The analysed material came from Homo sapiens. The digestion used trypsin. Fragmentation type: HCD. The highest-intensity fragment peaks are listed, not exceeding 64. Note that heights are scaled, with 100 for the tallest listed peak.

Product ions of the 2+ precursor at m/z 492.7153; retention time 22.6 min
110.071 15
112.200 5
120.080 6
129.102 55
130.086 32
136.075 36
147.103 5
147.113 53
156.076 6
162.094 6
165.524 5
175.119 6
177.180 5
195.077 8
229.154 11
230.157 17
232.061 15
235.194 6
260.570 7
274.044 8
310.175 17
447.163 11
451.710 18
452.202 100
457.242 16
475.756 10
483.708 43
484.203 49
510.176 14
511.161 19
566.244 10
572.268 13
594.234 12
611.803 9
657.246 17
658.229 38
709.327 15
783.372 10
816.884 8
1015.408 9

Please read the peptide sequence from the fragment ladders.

Precursor (2+) at m/z 492.7153: neutral mass 983.416 Da.

Stepping through the y ions from the C-terminus, beginning from water plus a proton (19.018):
y1 147.113: +128.095 = K
y2 310.175: +163.062 = Y
y3 457.242: +147.067 = F
y4 572.268: +115.026 = D
y5 709.327: +137.059 = H
End of the y ladder to MH+: 275.10 = a gap that fits M(+15.99) + Q (order open)

These singly charged ions give only part of the sequence: [275.10 Da]HDFYK.

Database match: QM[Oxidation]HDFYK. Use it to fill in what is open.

275.10 Da is QM[Oxidation], whose residues add up to 275.094.
Whole peptide: calculated 983.417 Da, measured 983.416.

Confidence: 0.99
Labelled peaks:
ion	m/z
y1+	147.113
y2+	310.175
y3+	457.242
y4+	572.268
y5+	709.327
y1-H2O+	129.102
y1-NH3+	130.086
b4-H2O+	510.176
b4-NH3+	511.161
b5-H2O+	657.246
b5-NH3+	658.229
prec-H2O++	483.708
prec-NH3++	484.203
immonium H	110.071
immonium F	120.080
immonium Y	136.075